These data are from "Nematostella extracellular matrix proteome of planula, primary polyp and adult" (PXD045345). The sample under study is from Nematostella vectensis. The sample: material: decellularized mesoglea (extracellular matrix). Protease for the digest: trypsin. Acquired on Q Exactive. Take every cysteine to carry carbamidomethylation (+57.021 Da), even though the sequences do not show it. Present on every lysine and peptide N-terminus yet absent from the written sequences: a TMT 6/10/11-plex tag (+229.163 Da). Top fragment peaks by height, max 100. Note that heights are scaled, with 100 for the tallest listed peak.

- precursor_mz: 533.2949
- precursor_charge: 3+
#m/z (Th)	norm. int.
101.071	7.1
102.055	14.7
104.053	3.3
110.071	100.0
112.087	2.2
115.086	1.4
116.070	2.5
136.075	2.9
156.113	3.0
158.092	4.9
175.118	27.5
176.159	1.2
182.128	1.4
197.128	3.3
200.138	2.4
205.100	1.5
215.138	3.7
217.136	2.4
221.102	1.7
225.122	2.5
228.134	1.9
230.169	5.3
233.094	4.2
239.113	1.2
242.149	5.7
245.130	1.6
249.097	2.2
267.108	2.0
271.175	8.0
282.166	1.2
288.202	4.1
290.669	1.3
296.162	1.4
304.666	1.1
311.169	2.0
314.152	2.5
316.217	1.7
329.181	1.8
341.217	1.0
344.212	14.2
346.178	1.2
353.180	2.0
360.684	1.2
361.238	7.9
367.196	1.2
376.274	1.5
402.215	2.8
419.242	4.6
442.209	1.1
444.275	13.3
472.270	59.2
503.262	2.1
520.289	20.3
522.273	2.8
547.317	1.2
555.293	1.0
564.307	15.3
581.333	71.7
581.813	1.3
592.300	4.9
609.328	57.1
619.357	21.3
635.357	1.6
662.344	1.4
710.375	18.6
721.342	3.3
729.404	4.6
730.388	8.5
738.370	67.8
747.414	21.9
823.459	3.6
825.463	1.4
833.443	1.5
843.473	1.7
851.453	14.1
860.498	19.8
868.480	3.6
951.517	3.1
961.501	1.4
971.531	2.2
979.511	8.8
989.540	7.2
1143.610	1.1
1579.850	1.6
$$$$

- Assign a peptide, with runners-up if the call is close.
  * NQHELQVTMIR: 0.99

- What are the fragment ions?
  110.071 [Imm-H] | 581.333 [a3] | 738.370 [b4] | 472.270 [b2] | 609.328 [b3] | 175.118 [y1] | 747.414 [y6] | 619.357 [y5] | 520.289 [y4] | 860.498 [y7] | 710.375 [a4] | 102.055 [Imm-E] | 344.212 [b1] | 851.453 [b5] | 444.275 [a2] | 979.511 [b6] | 730.388 [y6-NH3] | 271.175 [y2-NH3] | 989.540 [y8] | 101.071 [Imm-Q] | 242.149 [internal LQ] | 230.169 [tag ion] | 592.300 [b3-NH3] | 158.092 [y1-NH3] | 729.404 [y6-H2O] | 419.242 [y3] | 233.094 [internal TM] | 288.202 [y2] | 823.459 [a5] | 721.342 [b4-NH3] | 104.053 [Imm-M] | 951.517 [a6] | 402.215 [y3-NH3] | 200.138 [internal QV-CO] | 217.136 [internal MI-CO] | 249.097 [internal HE-H2O] | 112.087 [Imm-R-NH3] | 971.531 [y8-H2O] | 503.262 [y4-NH3] | 311.169 [internal QVT-H2O] | 267.108 [internal HE] | 228.134 [internal QV] | 329.181 [internal QVT] | 316.217 [a1] | 843.473 [y7-NH3] | 245.130 [internal MI] | 205.100 [internal TM-CO] | 833.443 [b5-H2O] | 961.501 [b6-H2O] | 296.162 [b3-H2O^2] | 360.684 [b4-H2O^2] | 239.113 [internal HE-CO] | 346.178 [internal TMI] | 341.217 [internal LQV] | 555.293 [y9-NH3^2]

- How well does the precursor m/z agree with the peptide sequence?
  Using the theoretical m/z of 533.2942, one obtains an error of +1.2 ppm.